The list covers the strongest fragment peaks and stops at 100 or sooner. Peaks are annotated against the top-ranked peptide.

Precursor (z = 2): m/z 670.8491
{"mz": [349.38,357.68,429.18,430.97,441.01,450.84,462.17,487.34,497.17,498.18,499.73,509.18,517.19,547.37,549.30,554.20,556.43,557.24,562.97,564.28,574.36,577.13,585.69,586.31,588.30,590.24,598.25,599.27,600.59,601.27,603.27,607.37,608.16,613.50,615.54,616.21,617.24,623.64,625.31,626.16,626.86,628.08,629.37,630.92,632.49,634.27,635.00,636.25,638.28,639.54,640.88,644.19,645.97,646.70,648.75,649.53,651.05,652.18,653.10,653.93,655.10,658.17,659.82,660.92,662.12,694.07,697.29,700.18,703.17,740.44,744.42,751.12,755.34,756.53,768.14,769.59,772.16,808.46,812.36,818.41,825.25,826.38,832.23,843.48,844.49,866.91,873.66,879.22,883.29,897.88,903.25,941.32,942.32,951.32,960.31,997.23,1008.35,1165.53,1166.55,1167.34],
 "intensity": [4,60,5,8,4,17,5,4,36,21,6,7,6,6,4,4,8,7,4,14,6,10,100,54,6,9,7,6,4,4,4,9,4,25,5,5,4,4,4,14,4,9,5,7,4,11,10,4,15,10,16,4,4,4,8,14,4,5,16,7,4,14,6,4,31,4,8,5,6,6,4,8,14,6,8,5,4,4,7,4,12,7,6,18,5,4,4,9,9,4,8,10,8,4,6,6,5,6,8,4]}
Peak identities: 509.18 b(4) | 590.24 y(5) | 638.28 b(5) | 662.12 precursor-H2O++ | 1166.55 b(10)
Hits:
- [Gln->pyro-Glu]-QRIQELEQSAR (0.90)
Modifications: cyclisation to pyroglutamate on the N-terminus
Chemical formula: C55H93N19O20
Calculated mass: 1339.6844 Da
Precursor mass error: -0.6 ppm
Measured neutral mass: 1339.684 Da
Residues the ladder does not order: Q1-Q4, E7-A10

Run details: Enzymatic digestion was performed using trypsin. Fragmentation | CID. MS2 resolution: low (0.5 m/z tolerance).